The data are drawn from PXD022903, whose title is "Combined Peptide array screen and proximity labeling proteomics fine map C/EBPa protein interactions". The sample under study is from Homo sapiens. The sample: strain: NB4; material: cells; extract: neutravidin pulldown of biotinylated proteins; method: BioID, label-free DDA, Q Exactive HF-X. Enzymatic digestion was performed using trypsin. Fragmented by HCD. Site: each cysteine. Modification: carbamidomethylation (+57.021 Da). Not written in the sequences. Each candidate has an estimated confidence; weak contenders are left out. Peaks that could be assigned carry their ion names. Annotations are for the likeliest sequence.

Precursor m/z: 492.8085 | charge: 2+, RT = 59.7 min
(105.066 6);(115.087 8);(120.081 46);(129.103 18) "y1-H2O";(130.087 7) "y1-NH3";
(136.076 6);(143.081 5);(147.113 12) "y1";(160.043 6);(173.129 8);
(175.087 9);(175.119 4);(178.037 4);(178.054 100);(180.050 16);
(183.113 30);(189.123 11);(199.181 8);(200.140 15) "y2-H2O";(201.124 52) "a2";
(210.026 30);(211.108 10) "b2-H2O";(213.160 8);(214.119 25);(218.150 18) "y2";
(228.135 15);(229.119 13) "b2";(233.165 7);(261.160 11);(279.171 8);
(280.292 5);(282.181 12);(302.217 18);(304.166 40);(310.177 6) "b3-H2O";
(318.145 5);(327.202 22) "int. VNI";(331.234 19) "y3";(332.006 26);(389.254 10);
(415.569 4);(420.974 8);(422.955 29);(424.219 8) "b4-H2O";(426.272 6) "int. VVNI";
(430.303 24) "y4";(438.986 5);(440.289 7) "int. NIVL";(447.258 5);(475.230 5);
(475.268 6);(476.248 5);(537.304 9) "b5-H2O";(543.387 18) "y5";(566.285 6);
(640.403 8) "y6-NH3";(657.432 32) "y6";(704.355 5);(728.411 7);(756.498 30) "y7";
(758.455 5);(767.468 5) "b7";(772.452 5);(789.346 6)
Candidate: EVVNIVLAK
Confidence: 0.99
Formula: C45H81N11O13; Bond coverage: 7 of 8; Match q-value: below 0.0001; Taxon: Homo sapiens